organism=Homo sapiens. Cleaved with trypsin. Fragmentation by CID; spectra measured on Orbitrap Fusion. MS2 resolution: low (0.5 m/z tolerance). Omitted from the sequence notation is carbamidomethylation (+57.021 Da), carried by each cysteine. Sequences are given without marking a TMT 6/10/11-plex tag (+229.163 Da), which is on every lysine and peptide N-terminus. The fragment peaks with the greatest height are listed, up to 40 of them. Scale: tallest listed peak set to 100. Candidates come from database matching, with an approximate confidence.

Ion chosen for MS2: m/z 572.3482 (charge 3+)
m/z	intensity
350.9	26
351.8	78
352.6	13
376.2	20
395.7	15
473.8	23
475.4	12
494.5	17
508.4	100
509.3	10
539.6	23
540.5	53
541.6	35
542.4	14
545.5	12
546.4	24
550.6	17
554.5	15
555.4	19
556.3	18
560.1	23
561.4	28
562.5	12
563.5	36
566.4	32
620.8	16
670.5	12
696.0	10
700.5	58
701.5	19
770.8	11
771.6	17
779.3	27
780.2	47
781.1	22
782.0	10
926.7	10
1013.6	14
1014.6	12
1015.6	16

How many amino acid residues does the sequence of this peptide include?
It has 9 residues.

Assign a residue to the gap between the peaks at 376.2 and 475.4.
It works out to 99.2, which fits valine (V) (residue mass 99.1).

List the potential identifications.
KDSPEPQVK
Estimated probability: 0.99

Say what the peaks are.
b5²⁺	508.4
b2²⁺	351.8
y4	700.5
p-H2O³⁺	566.4
y4²⁺	350.9
y1	376.2
y4 isotope	701.5
b5	1015.6
b7²⁺	620.8
y7	1013.6
b8²⁺	670.5
y2	475.4
y6	926.7

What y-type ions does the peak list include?
y1, y2, y4, y6 and y7.

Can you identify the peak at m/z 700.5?
The annotation at m/z 700.5 is y4, which stands for the last 4 residues (PQVK), charge 1+.

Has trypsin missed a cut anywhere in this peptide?
1, located after K1.